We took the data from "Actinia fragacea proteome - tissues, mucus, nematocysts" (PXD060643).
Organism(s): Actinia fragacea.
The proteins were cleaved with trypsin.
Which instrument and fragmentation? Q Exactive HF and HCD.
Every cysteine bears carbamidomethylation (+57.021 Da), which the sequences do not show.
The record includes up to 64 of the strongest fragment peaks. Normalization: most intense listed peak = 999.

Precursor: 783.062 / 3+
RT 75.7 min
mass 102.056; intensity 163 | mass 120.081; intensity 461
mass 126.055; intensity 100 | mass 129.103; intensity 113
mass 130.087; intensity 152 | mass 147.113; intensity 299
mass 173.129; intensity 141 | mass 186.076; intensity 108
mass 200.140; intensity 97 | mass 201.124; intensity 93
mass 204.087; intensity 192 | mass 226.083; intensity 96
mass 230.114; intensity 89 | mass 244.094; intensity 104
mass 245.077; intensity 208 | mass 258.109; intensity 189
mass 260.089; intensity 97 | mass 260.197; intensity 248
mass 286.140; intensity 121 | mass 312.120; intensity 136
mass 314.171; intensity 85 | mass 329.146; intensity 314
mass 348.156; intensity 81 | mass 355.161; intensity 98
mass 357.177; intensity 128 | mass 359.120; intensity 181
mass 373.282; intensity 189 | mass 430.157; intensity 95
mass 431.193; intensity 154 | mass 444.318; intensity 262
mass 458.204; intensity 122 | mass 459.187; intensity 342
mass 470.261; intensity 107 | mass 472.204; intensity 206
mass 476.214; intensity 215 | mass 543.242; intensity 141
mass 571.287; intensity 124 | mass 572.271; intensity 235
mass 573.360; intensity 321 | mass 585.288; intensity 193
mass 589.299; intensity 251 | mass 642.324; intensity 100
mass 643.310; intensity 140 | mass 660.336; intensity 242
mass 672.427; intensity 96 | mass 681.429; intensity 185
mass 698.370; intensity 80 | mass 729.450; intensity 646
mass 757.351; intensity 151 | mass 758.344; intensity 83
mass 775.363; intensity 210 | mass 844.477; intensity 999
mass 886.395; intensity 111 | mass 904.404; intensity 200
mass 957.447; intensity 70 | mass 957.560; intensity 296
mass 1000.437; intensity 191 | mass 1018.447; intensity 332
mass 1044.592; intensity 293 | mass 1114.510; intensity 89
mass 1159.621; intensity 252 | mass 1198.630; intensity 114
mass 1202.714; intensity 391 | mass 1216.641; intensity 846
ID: QEAFLADENLGDSLDGVEALIK (almost certain)
Modifications: none; Elemental formula: C102H163N25O38; Calculated monoisotopic mass: 2346.1591 Da; Explained intensity: 85%; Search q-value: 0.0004; Source protein: Spectrin alpha chain, non-erythrocytic 1-like (LOC116308157, A0A6P8J9G7); Residues: 489-510; Stretches of unproven order: Q1-E2
Matched peaks:
mass 102.056; intensity 163; label immonium E | mass 120.081; intensity 461; label immonium F
mass 126.055; intensity 100; label ? | mass 129.103; intensity 113; label y1-18
mass 130.087; intensity 152; label y1-17 | mass 147.113; intensity 299; label y1
mass 173.129; intensity 141; label internal-SL-28 | mass 186.076; intensity 108; label ?
mass 200.140; intensity 97; label ? | mass 201.124; intensity 93; label internal-SL
mass 204.087; intensity 192; label ? | mass 226.083; intensity 96; label internal-EN-18
mass 230.114; intensity 89; label a2 | mass 244.094; intensity 104; label internal-EN
mass 245.077; intensity 208; label internal-DE | mass 258.109; intensity 189; label b2
mass 260.089; intensity 97; label internal-GDS | mass 260.197; intensity 248; label y2
mass 286.140; intensity 121; label internal-LGD | mass 312.120; intensity 136; label b3-17
mass 314.171; intensity 85; label internal-EAL | mass 329.146; intensity 314; label b3
mass 348.156; intensity 81; label internal-EAF | mass 355.161; intensity 98; label ?
mass 357.177; intensity 128; label internal-ENL | mass 359.120; intensity 181; label internal-DEN
mass 373.282; intensity 189; label y3 | mass 430.157; intensity 95; label internal-ADEN
mass 431.193; intensity 154; label ? | mass 444.318; intensity 262; label y4
mass 458.204; intensity 122; label b4-18 | mass 459.187; intensity 342; label b4-17
mass 470.261; intensity 107; label ? | mass 472.204; intensity 206; label internal-DENL
mass 476.214; intensity 215; label b4 | mass 543.242; intensity 141; label ?
mass 571.287; intensity 124; label b5-18 | mass 572.271; intensity 235; label b5-17
mass 573.360; intensity 321; label y5 | mass 585.288; intensity 193; label ?
mass 589.299; intensity 251; label b5 | mass 642.324; intensity 100; label b6-18
mass 643.310; intensity 140; label b6-17 | mass 660.336; intensity 242; label b6
mass 672.427; intensity 96; label y6 | mass 681.429; intensity 185; label ?
mass 698.370; intensity 80; label ? | mass 729.450; intensity 646; label y7
mass 757.351; intensity 151; label b7-18 | mass 758.344; intensity 83; label ?
mass 775.363; intensity 210; label b7 | mass 844.477; intensity 999; label y8
mass 886.395; intensity 111; label b8-18 | mass 904.404; intensity 200; label b8
mass 957.447; intensity 70; label ? | mass 957.560; intensity 296; label y9
mass 1000.437; intensity 191; label b9-18 | mass 1018.447; intensity 332; label b9
mass 1044.592; intensity 293; label y10 | mass 1114.510; intensity 89; label b10-17
mass 1159.621; intensity 252; label y11 | mass 1198.630; intensity 114; label y12-18
mass 1202.714; intensity 391; label ? | mass 1216.641; intensity 846; label y12